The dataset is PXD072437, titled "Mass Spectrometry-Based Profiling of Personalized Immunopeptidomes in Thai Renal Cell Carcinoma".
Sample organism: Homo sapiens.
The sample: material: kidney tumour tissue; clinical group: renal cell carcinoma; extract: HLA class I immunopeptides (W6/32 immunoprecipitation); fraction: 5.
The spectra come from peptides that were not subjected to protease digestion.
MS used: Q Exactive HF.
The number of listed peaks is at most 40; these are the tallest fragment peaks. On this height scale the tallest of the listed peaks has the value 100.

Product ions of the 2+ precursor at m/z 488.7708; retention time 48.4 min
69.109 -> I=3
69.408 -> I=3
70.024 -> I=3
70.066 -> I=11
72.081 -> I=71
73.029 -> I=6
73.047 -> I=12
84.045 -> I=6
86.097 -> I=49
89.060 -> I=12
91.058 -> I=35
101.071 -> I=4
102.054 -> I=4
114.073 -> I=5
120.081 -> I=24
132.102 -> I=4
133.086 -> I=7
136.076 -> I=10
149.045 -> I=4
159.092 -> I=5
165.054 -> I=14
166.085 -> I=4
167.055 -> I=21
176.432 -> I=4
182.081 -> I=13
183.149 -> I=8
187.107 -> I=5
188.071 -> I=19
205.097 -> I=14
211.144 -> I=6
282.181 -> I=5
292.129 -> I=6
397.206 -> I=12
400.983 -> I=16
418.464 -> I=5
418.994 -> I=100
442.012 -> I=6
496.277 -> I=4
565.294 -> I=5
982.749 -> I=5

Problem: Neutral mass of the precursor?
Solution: That works out to 975.527 Da: (m/z − 1.00728) × 2.

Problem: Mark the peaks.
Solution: {"y1 +Y": 182.081, "b2 +PI": 211.144, "b3 +A": 282.181, "b4 +D": 397.206, "b5 +V": 496.277, "b6-H2O": 565.294, "a2": 183.149, "immonium P": 70.066, "immonium V": 72.081, "immonium L/I": 86.097, "immonium Y": 136.076}

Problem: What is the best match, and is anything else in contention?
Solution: PIADVSIVY, confident, 99%

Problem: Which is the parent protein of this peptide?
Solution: Transformer-2 protein homolog beta (TRA2B, P62995), residues 143 to 151.

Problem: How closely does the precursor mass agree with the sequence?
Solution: Calc. m/z 488.7711, error -0.7 ppm.

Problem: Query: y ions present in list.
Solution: y1.

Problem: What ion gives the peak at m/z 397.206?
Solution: The peak at m/z 397.206 belongs to b4, i.e. the first 4 residues (PIAD), charge 1+.